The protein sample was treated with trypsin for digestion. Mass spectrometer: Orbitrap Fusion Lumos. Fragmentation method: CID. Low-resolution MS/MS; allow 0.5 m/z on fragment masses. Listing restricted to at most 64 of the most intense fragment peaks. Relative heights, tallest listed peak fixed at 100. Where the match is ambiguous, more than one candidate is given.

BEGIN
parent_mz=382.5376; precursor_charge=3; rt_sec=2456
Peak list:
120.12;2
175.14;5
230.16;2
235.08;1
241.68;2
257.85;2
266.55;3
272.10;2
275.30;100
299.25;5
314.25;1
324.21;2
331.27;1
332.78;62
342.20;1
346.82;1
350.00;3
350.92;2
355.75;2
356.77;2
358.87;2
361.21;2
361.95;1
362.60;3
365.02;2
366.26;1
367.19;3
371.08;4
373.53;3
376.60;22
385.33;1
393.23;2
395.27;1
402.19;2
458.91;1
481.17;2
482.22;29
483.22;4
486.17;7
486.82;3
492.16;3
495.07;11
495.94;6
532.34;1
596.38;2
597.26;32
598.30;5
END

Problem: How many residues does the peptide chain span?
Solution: Peptide length = 7 residues.

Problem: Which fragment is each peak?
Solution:
y1: 175.14
y4++: 275.30
y5++: 332.78
b1: 367.19
b2: 482.22
b3: 597.26
b3++: 299.25
b6++: 486.17
parent-H2O+++: 376.60
imm. F: 120.12
b2 M+1: 483.22
b3 M+1: 598.30

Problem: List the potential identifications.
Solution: [+229.1629]-HDDFARR
Estimated confidence: 0.99

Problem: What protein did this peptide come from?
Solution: Glycine cleavage system P protein (Gldc, A0A8I6AWV3), residues 64 to 70; it is shared, with other genes numbering 1.